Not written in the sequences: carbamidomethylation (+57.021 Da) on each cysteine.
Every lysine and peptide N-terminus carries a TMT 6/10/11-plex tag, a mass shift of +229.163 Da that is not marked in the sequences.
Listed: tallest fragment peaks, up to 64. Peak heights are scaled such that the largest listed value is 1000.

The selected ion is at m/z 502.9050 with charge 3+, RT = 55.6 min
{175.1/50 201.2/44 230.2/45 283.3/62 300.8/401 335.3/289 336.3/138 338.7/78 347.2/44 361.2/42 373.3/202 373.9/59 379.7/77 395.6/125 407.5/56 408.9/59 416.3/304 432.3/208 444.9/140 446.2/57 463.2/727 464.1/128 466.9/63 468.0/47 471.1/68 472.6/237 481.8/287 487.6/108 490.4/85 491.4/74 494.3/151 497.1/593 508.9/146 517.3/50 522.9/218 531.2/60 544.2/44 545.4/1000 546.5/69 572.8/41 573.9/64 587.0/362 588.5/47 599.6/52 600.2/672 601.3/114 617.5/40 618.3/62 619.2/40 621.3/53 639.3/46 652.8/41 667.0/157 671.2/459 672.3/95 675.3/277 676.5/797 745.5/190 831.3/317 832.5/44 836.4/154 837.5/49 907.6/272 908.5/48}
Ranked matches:
1) MALMCAHQCR: 0.99
Modifications: only the fixed ones; Theoretical neutral mass: 1505.6927 Da; Matched intensity: 72%; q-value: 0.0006; Protein match: Fascin-like domain-containing protein (PAPYR_8497, A0ABQ8UF56); Neutral mass: 1505.693 Da; Peptide ends: one end was not made by the enzyme; Residues the ladder does not order: none
Assigned peaks: y(1) 175.1 | y(4)(2+) 300.8 | y(2) 335.3 | b(1) 361.2 | y(6)(2+) 416.3 | b(2) 432.3 | y(3)-NH3 446.2 | y(3) 463.2 | y(3) isotope 464.1 | y(7)(2+) 481.8 | precursor-H2O(3+) 497.1 | a(3) 517.3 | b(7)(2+) 522.9 | b(3) 545.4 | b(3) isotope 546.5 | y(9)(2+) 573.9 | b(8)(2+) 587.0 | y(4) 600.2 | y(4) isotope 601.3 | b(9)(2+) 667.0 | y(5) 671.2 | y(5) isotope 672.3 | b(4) 676.5 | y(6) 831.3 | y(6) isotope 832.5 | b(5) 836.4 | b(5) isotope 837.5 | b(6) 907.6 | b(6) isotope 908.5

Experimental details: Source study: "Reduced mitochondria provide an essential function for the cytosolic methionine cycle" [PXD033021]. Species of origin: Paratrimastix pyriformis. Recorded for this sample: material: cells; tmt channels: differential centrifugation subcellular fractions (LOPIT). Digestion enzyme: trypsin. Peptides were fragmented with CID and the spectra were recorded on Orbitrap Fusion. Fragments were measured at unit resolution, so match them within 0.5 m/z.